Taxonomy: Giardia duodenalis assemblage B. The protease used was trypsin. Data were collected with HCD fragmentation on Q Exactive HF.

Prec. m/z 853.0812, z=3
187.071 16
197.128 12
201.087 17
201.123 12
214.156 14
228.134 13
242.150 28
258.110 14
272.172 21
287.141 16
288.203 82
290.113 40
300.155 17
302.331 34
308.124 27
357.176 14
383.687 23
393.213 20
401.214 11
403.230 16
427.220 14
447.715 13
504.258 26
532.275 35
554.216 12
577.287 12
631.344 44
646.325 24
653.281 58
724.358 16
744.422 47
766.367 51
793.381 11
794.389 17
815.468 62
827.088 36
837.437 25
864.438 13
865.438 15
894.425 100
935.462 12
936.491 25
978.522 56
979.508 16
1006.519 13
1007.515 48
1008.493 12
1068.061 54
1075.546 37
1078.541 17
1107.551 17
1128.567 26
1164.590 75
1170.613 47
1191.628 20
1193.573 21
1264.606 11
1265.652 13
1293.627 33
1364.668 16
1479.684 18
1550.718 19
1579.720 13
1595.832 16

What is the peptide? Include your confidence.
HNGMNVLQIADAEGEYALVEDLR [almost certain]

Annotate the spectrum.
187.071 (int. AD), 201.087 (int. AE), 214.156 (int. LQ-CO), 242.150 (int. LQ), 258.110 (int. ADA), 288.203 (y2), 300.155 (int. IAD), 383.687 (b7^2), 403.230 (y3), 447.715 (b8^2), 504.258 (b9^2), 532.275 (y4), 554.216 (b5), 631.344 (y5), 653.281 (b6), 744.422 (y6), 766.367 (b7), 815.468 (y7), 894.425 (b8), 978.522 (y8), 979.508 (a9), 1007.515 (b9), 1078.541 (b10), 1107.551 (y9), 1164.590 (y10), 1193.573 (b11), 1264.606 (b12), 1293.627 (y11), 1364.668 (y12), 1479.684 (y13), 1550.718 (y14), 1579.720 (b15)

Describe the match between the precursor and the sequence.
With a calculated m/z of 853.0832, the error comes to -2.4 ppm.